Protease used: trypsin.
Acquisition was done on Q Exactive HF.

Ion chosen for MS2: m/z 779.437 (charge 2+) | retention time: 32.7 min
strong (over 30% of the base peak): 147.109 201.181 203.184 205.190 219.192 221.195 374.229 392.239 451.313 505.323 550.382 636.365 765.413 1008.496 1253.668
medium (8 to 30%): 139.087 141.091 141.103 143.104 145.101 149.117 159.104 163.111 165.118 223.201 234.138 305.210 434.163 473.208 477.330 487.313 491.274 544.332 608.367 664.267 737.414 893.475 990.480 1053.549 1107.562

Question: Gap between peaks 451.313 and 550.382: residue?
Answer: With a residue mass of 99.068, valine (V) matches the gap of 99.069.

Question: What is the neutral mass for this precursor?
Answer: That works out to 1556.859 Da: (m/z − 1.00728) × 2.

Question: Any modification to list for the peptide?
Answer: Yes, modified as follows: an iTRAQ 8-plex tag on the N-terminus and an iTRAQ 8-plex tag on K8.

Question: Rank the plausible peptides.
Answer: {"[iTRAQ8plex]-SLMEQDVK[iTRAQ8plex]": "very strong, 99%"}

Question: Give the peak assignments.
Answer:
  392.239 b_1
  1008.496 b_6
  451.313 y_1
  505.323 b_2
  636.365 b_3
  550.382 y_2
  765.413 b_4
  305.210 tag ion
  477.330 a_2
  893.475 b_5
  487.313 b_2-H2O
  608.367 a_3
  990.480 b_6-H2O
  1107.562 b_7
  737.414 a_4
  1053.549 y_6

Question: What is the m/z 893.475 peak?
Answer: m/z 893.475 is identified as b_5, representing the first 5 residues (SLMEQ), charge 1+.

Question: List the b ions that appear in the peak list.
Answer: b1, b2, b3, b4, b5, b6 and b7.

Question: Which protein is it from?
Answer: FERM domain containing kindlin 2 (FERMT2, A0A452FVF2), residues 258 to 265.

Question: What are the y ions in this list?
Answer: y1, y2 and y6.